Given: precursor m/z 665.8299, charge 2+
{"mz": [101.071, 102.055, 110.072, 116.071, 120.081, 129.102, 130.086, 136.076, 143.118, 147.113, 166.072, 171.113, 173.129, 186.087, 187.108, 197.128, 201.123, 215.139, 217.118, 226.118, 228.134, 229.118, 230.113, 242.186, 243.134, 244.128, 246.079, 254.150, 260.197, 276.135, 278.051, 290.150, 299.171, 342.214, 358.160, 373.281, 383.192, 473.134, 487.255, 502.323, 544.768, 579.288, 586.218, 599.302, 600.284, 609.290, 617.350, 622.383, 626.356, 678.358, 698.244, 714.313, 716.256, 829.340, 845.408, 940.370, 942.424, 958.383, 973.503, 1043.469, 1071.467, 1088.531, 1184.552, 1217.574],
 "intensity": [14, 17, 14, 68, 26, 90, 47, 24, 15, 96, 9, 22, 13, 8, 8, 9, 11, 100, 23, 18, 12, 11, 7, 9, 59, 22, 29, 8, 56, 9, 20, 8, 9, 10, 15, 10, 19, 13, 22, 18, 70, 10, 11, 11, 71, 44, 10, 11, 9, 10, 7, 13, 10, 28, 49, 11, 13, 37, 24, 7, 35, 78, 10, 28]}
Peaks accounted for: 102.055 imm(E); 129.102 y1-18; 130.086 y1-17; 147.113 y1; 215.139 a2; 242.186 y2-18; 243.134 b2; 244.128 DK internal; 260.197 y2; 358.160 b3; 373.281 y3; 473.134 C[+125.0477]DE internal; 487.255 y7^2; 502.323 y4; 544.768 y8^2; 586.218 C[+125.0477]DEI internal; 600.284 y9-18^2; 609.290 y9^2; 617.350 y5; 714.313 b5; 829.340 b6; 845.408 y6; 940.370 b7-18; 958.383 b7; 973.503 y7; 1043.469 a8; 1071.467 b8; 1088.531 y8; 1184.552 b9; 1217.574 y9
Candidate sequences:
* IEDKC[+125.0477]DEILK: 99%
PTMs: N-ethylmaleimide on C5; Calculated mass: 1329.6486 Da; Mass error: -2.5 ppm; Intensity explained: 68%; Cleavages seen: 9 of 9; Source protein: Heat shock protein hsp-1 (hsp-1, P09446); Location: 571-580; Precursor neutral mass: 1329.645 Da; Stretches of unproven order: none

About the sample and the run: Sample organism: Caenorhabditis elegans. The peptides result from digestion with trypsin. Setup: Q Exactive HF, HCD.